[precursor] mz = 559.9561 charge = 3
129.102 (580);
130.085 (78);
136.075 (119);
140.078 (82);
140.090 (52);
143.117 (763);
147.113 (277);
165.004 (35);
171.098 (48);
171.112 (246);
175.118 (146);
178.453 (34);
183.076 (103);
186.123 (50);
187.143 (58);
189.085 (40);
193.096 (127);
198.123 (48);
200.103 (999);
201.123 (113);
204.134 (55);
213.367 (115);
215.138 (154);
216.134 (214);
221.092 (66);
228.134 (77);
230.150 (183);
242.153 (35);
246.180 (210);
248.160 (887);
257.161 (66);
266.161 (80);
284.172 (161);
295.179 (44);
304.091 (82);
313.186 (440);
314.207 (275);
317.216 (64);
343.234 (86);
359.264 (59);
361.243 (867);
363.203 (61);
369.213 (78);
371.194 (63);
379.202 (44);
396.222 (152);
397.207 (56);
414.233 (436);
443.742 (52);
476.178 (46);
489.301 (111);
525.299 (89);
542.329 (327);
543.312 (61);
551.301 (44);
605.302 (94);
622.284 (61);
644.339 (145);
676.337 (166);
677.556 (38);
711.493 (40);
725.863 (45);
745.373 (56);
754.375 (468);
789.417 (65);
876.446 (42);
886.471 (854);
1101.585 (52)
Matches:
#1 AVGYGESKPIATNNTR [0.99]
Share of listed intensity explained: 32%
Bond coverage: 9 of 15
Peak annotations: imm Y 136.075 | a2 143.117 | b2 171.112 | y1 175.118 | b3 228.134 | int(SKP) 313.186 | y8^2 443.742 | y10^2 551.301 | y5 605.302 | y12^2 644.339 | y6 676.337 | y13^2 725.863 | y14-18^2 745.373 | y14^2 754.375 | y7 789.417 | y8 886.471 | y10 1101.585

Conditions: organism=Maribacter sp. MAR_2009_72. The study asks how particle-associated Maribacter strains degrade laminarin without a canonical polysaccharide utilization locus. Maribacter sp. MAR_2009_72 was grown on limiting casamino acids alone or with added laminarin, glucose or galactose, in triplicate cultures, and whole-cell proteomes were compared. Sample conditions: strain: MAR_2009_72 (DSM 29384); material: cells; medium: HaHa_100V with 0.3 g/L casamino acids; treatment: galactose; dose: 2 g/L; time: harvest at OD600 0.25. The peptides come from proteins digested with trypsin. Mass spectrometer: Q Exactive HF. Fragmentation method: HCD.